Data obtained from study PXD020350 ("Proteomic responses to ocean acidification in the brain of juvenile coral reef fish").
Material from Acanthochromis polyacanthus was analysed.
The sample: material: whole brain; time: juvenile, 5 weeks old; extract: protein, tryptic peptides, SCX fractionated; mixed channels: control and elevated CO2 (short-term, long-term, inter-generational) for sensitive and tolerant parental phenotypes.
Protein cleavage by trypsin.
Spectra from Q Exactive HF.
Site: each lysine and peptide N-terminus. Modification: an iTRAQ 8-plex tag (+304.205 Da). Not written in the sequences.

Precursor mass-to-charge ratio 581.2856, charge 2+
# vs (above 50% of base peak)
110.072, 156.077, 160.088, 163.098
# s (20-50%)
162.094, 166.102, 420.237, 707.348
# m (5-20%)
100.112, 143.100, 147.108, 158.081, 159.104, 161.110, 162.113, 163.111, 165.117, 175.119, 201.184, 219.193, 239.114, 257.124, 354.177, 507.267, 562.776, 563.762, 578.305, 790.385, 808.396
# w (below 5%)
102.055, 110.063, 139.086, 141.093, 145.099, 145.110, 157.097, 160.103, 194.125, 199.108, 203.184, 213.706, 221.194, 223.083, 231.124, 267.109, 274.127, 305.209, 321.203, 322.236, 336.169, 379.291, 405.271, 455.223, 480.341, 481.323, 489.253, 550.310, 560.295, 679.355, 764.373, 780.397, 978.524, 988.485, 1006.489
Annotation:
156.077	y1 +H
257.124	y2 +T
354.177	y3 +P
455.223	y4 +T
420.237	b1 +D
507.267	b2 +S
578.305	b3 +A
707.348	b4 +E
808.396	b5 +T
1006.489	b7 +PT
239.114	y2-H2O
336.169	y3-H2O
489.253	b2-H2O
560.295	b3-H2O
790.385	b5-H2O
988.485	b7-H2O
550.310	a3
679.355	a4
780.397	a5
199.108	int. TP
102.055	imm. E
110.072	imm. H
305.209	cleaved tag
Potential peptides: {"DSAETPTH": "confident"}
Error: -4.3 ppm
Backbone bonds with an ion: 7 of 7
From protein: Protein preY, mitochondrial (A0A3Q1EJU2)
Location: 105-112
Precursor neutral mass: 1160.557 Da
Order taken from the database: none